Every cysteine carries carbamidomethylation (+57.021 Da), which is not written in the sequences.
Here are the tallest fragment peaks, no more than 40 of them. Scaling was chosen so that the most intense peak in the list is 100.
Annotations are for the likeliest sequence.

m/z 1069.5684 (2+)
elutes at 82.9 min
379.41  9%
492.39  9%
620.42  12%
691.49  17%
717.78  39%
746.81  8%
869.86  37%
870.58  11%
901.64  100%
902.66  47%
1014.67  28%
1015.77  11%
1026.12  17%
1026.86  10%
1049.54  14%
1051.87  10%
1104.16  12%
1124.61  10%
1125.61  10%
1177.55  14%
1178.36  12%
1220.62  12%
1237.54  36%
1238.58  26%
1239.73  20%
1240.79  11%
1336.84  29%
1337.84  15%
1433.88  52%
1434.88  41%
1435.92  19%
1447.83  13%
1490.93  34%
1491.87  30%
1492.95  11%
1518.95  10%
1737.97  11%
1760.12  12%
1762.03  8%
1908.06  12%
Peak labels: y3 (379.41), y4 (492.39), y5 (620.42), y6 (691.49), y8 (901.64), y9 (1014.67), y12 (1336.84), y13 (1433.88), y13++ (717.78), y14 (1490.93), y16 (1737.97), y16++ (869.86), b11 (1124.61), b12 (1237.54), b14 (1447.83), b15 (1518.95), b17 (1760.12), b12-NH3 (1220.62), y8 isotope (902.66), y9 isotope (1015.77), b12 isotope (1238.58), y12 isotope (1337.84), y13 isotope (1434.88), y14 isotope (1491.87)
Plausible peptides: {"MGLVSCGPPPQLPLAQIFGR": "99%"}
Chemical formula: C96H156N26O25S2
Calculated mass: 2137.1176 Da
Precursor error: +2.2 ppm
Intensity explained: 76%
Cleavages seen: 10 of 19
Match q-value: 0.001
Taxon: Mus musculus
Residues the ladder does not order: M1-V4, S5-C6, P9-Q11, P13-L14, F18-R20

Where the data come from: The sample was taken from Mus musculus. Part of a tissue atlas of mouse protein expression and phosphorylation across nine tissues. These runs hold brain protein expression profiled by GeLC-MS, with 12 gel slices, and testis phosphoproteome profiled by SCX fractionation and IMAC enrichment, with 12 fractions each injected twice. Sample details: run type: fraction series; material: brain; extract: whole proteome, in-gel tryptic digest; fraction: 4. The digesting enzyme was trypsin. Fragmentation was carried out by CID, with LTQ Orbitrap as the instrument. MS2 resolution: low (0.5 m/z tolerance).